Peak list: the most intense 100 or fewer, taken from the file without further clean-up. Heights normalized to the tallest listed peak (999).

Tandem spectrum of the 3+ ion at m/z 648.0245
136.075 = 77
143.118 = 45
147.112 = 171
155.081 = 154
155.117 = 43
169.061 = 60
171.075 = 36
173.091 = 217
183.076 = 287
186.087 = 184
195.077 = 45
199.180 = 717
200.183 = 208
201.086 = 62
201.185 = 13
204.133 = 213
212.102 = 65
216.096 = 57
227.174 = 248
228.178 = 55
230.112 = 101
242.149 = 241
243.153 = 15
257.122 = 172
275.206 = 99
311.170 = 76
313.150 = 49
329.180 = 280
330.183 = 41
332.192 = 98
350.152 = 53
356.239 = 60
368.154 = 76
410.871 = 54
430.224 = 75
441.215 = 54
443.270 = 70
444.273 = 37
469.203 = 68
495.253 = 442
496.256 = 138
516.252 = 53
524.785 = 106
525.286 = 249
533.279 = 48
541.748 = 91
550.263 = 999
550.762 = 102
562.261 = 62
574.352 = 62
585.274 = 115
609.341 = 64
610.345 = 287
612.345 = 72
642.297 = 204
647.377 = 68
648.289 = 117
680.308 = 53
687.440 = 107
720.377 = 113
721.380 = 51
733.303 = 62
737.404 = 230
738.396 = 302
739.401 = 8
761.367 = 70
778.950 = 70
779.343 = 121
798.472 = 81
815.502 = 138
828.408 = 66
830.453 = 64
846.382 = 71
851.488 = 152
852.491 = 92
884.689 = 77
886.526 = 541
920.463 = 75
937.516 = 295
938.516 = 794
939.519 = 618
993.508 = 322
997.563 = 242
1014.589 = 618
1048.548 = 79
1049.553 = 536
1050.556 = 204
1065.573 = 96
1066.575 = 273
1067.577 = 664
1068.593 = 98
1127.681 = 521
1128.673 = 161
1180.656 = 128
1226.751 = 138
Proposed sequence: EAGQTTQVIQAQLDAIKK
Confidence: 99%
Formula: C83H144N24O29
Theoretical neutral mass: 1941.0531 Da
Mass error: -0.7 ppm
Bonds covered: 11 of 17
Organism: Paramecium tetraurelia
Measured neutral mass: 1941.052 Da
Stretches of unproven order: E1-A2, G3-Q4, T5-Q7, D14-I16
Fragment ions:
147.112 → y1
173.091 → a2
183.076 → b2-H2O
201.086 → b2
230.112 → a3
257.122 → internal AGQ
275.206 → y2
311.170 → internal TQV-H2O
329.180 → internal TQV
330.183 → internal TQV isotope
368.154 → b4-H2O
469.203 → b5-H2O
574.352 → y5
687.440 → y6
778.950 → y14 2+
798.472 → y7-NH3
815.502 → y7
886.526 → y8
997.563 → y9-NH3
1014.589 → y9
1127.681 → y10
1226.751 → y11

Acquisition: Taxon: Paramecium tetraurelia. The proteins underwent trypsin digestion. Mass spectrometer used: timsTOF Pro 2.